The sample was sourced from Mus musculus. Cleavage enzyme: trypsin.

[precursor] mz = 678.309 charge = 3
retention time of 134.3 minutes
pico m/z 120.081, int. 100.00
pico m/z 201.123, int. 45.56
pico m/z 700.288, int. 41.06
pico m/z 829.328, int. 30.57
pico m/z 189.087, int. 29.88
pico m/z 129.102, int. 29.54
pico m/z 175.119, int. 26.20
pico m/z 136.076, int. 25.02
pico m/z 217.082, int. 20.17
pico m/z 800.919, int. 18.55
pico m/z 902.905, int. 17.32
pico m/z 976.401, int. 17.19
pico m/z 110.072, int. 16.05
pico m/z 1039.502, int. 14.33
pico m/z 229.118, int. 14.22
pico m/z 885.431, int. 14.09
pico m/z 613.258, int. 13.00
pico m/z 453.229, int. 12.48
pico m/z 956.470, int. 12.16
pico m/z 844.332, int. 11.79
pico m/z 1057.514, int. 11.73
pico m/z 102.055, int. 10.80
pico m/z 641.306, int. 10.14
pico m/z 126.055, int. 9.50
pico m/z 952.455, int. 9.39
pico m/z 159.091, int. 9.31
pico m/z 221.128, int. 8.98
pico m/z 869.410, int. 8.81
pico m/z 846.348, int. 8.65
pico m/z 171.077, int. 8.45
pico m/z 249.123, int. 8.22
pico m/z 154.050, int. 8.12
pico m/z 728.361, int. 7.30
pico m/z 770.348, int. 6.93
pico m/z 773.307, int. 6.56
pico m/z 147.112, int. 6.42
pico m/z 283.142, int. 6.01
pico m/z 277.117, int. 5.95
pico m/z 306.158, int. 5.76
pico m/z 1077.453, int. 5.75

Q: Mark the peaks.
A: 120.081: Imm-F, 201.123: a2+, 700.288: y5+, 829.328: y6+, 189.087: int ES-CO, 175.119: y1+, 217.082: int ES, 902.905: y14++, 976.401: y7+, 1039.502: b9-H2O+, 229.118: b2+, 885.431: b7+, 613.258: y4+, 453.229: y3+, 956.470: b8+, 1057.514: b9+, 102.055: Imm-E, 221.128: int TF-CO, 249.123: int TF, 277.117: int FE, 306.158: y2+, 1077.453: y8+

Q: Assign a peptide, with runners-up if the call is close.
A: DLLEREEATFESC(cam)FMR (0.99)